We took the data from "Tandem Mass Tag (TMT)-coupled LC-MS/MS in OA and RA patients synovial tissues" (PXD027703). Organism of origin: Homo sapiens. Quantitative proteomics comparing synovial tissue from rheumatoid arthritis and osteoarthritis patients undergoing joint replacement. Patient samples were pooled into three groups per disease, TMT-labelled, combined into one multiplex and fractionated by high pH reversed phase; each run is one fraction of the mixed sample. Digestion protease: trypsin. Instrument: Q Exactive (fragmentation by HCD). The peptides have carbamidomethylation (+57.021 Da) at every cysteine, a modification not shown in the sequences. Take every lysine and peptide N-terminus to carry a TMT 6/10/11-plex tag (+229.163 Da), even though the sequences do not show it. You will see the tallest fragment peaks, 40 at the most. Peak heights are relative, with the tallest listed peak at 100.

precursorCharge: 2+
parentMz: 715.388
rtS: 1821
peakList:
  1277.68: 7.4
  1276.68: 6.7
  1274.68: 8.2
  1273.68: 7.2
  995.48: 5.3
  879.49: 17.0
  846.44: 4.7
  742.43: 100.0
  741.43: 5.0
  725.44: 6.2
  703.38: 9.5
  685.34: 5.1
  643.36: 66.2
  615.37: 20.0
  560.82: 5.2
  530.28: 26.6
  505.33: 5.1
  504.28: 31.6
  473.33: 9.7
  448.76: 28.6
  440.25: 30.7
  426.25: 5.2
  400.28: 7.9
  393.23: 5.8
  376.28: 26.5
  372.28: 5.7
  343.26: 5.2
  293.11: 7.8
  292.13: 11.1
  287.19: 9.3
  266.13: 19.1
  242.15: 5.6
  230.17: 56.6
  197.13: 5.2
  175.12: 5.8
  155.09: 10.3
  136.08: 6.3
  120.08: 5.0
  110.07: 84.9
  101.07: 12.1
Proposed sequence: GENLVHQIQY [99%]
Mods: only the fixed ones
Formula: C61[13C]4H101N16[15N]O19
Monoisotopic mass: 1428.7564 Da
Intensity explained: 73%
Precursor neutral mass: 1428.761 Da
Residues the ladder does not order: E2-N3, Q9-Y10
Interpreted peaks:
287.19 → b1
530.28 → b3
643.36 → b4
742.43 → b5
879.49 → b6
440.25 → b6(2+)
504.28 → b7(2+)
560.82 → b8(2+)
292.13 → y2-H2O
293.11 → y2-NH3
615.37 → a4
242.15 → int QI
266.13 → int HQ
101.07 → Q immonium
110.07 → H immonium
136.08 → Y immonium
230.17 → tag ion